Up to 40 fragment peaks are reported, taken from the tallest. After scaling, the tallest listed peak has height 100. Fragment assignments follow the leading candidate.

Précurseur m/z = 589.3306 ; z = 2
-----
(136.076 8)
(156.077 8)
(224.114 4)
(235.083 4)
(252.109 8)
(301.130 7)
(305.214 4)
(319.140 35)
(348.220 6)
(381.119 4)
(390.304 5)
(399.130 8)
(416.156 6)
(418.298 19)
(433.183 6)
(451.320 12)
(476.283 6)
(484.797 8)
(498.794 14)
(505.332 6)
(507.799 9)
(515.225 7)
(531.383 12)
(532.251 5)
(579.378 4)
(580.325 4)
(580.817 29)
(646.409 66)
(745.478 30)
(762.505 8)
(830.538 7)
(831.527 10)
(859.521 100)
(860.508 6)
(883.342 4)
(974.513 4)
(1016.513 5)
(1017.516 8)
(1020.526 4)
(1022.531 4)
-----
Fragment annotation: 319.140 -> y2; 433.183 -> y3; 532.251 -> y4; 418.298 -> b1; 531.383 -> b2; 646.409 -> b3; 745.478 -> b4; 859.521 -> b5; 498.794 -> b6++; 301.130 -> y2-H2O; 416.156 -> y3-NH3; 515.225 -> y4-NH3; 390.304 -> a1; 831.527 -> a5; 580.325 -> precursor-H2O++; 580.817 -> precursor-NH3++; 224.114 -> int(NH-CO); 252.109 -> int(NH); 136.076 -> imm. Y; 305.214 -> cleaved tag
Putative peptide: (tmtpro)-LIDVNHY (99%)
Mods: a TMTpro tag on the N-terminus
Theoretical neutral mass: 1176.6464 Da
Error: +0.2 ppm
Share of listed intensity explained: 75%
Bond coverage: 6 of 6
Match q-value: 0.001
Protein: Spectrin alpha chain, non-erythrocytic 1 (Sptan1, P16546)
Specificity: one end was not made by the enzyme

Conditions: The sample originates from Mus musculus. Sample conditions: extract: streptavidin-enriched biotinylated proteins; fraction: fraction 4. The digest was prepared with trypsin. Which fragmentation method? HCD.